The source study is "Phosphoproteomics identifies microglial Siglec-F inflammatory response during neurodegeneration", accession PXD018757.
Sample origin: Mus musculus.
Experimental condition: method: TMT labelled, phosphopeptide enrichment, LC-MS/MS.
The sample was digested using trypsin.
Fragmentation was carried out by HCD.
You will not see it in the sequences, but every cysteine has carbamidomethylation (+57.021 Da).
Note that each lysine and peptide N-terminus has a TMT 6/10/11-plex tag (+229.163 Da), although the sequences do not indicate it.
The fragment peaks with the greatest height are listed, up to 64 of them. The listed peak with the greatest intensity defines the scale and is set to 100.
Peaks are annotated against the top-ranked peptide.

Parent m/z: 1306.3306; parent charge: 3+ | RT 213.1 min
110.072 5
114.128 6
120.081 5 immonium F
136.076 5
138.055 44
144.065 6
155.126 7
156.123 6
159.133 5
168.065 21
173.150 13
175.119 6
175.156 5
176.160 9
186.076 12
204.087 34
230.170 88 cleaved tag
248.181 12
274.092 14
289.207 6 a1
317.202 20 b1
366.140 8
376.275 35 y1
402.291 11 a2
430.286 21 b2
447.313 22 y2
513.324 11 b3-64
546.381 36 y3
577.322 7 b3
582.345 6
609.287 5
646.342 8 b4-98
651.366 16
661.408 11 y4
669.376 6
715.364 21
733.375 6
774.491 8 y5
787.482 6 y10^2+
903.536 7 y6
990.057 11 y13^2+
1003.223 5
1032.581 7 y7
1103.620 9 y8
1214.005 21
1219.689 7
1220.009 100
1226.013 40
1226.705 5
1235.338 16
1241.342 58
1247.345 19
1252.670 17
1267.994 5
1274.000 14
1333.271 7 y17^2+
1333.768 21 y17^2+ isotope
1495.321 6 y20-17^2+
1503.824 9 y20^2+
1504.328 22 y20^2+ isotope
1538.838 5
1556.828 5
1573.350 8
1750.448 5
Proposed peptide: SLM[+15.9949]S[+79.9663]S[+79.9663]PEDLTKDFEELKAEEIDVAK
Chance of being right: 90%
Runners-up: SLM[+15.9949]SS[+79.9663]PEDLT[+79.9663]KDFEELKAEEIDVAK, probability 5%
PTMs: oxidation on M3, phosphorylation on S4 and phosphorylation on S5
Calculated monoisotopic mass: 3915.9529 Da
Precursor error: +4.4 ppm
Matched intensity: 39%
From protein: Microtubule-associated protein 1B (Map1b, P14873)
Taxon: Mus musculus
Measured neutral mass: 3915.970 Da
Order not shown by the fragments: P6-D8, L9-D12, F13-E15, L16-K17